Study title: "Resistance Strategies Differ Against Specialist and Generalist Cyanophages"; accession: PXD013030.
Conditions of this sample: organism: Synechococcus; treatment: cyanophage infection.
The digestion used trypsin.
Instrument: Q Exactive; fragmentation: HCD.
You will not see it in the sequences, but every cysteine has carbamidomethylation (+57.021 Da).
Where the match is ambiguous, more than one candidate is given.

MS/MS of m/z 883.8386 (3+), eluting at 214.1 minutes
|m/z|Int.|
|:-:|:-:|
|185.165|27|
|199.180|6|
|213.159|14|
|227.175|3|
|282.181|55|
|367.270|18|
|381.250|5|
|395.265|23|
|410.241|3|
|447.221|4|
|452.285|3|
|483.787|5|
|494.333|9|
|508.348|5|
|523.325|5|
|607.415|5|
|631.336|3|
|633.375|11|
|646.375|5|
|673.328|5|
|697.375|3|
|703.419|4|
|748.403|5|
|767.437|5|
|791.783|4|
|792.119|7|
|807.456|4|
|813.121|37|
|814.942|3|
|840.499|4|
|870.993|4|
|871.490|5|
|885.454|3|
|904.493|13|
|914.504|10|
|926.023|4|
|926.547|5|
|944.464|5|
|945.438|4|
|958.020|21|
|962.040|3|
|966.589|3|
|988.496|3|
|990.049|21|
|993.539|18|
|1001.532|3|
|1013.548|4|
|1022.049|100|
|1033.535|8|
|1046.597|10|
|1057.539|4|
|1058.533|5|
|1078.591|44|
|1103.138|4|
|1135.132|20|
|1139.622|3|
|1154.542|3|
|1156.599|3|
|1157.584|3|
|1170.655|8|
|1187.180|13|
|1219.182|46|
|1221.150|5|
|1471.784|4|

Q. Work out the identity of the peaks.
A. 185.165 = a(2); 199.180 = LI-CO internal; 213.159 = b(2); 227.175 = LI internal; 282.181 = PAL internal; 381.250 = b(4); 395.265 = PALI internal; 452.285 = PALIG internal; 494.333 = b(5); 523.325 = PALIGA internal; 607.415 = b(6); 633.375 = y(5); 748.403 = y(6); 813.121 = y(23)³⁺; 840.499 = y(8)-CH4SO; 870.993 = y(15)²⁺; 871.490 = y(15)²⁺+i; 904.493 = y(8); 914.504 = y(16)²⁺; 926.023 = y(17)-CH4SO²⁺; 958.020 = y(17)²⁺; 990.049 = y(19)-CH4SO²⁺; 993.539 = y(18)²⁺; 1022.049 = y(19)²⁺; 1033.535 = y(9); 1046.597 = y(20)-CH4SO²⁺; 1078.591 = y(20)²⁺; 1103.138 = y(21)-CH4SO²⁺; 1135.132 = y(21)²⁺; 1170.655 = y(22)²⁺; 1187.180 = y(23)-CH4SO²⁺; 1219.182 = y(23)²⁺; 1471.784 = y(13)

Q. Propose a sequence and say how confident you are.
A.
1. IVPALIGASSLRPEVIEGVDLM[Oxidation]VVR, probability 0.99